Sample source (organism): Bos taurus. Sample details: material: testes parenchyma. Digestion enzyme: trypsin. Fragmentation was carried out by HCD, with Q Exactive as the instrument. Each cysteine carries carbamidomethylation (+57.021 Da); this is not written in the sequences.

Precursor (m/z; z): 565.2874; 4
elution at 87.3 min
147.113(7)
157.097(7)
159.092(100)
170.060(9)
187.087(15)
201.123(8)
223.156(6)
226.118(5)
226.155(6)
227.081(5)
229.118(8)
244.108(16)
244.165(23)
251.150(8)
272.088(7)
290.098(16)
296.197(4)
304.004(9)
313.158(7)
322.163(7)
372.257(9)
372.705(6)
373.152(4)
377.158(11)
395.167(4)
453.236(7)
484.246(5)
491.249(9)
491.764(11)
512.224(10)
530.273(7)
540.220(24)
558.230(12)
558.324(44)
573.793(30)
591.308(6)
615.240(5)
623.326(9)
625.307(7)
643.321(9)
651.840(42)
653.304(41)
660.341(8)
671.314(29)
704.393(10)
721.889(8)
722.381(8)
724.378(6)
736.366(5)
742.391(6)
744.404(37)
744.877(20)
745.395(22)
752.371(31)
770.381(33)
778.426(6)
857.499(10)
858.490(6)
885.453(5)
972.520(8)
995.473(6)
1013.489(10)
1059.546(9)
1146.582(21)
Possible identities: {"EGAHYLVWGVSSDLWGEKPK": "99%"}
Elemental formula: C105H152N26O30
Explained intensity: 75%
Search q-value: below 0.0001
Source protein: Complement C3 (C3, Q2UVX4)
Peak labels:
y1: 147.113
GV internal: 157.097
W immonium: 159.092
DL-28 internal: 201.123
y2-18: 226.155
DL internal: 229.118
WG internal: 244.108
y2: 244.165
SSD-18 internal: 272.088
SSD internal: 290.098
y3: 372.257
y6^2: 372.705
WGE internal: 373.152
b4-18: 377.158
b4: 395.167
y9^2: 530.273
b5-18: 540.220
b5: 558.230
y5: 558.324
y10^2: 573.793
y11^2: 623.326
y12-17^2: 643.321
y12^2: 651.840
b6-18: 653.304
b6: 671.314
y13-17^2: 736.366
a7: 742.391
y6: 744.404
y13^2: 744.877
b7-18: 752.371
b7: 770.381
y8: 972.520
b9-18: 995.473
b9: 1013.489
y9: 1059.546
y10: 1146.582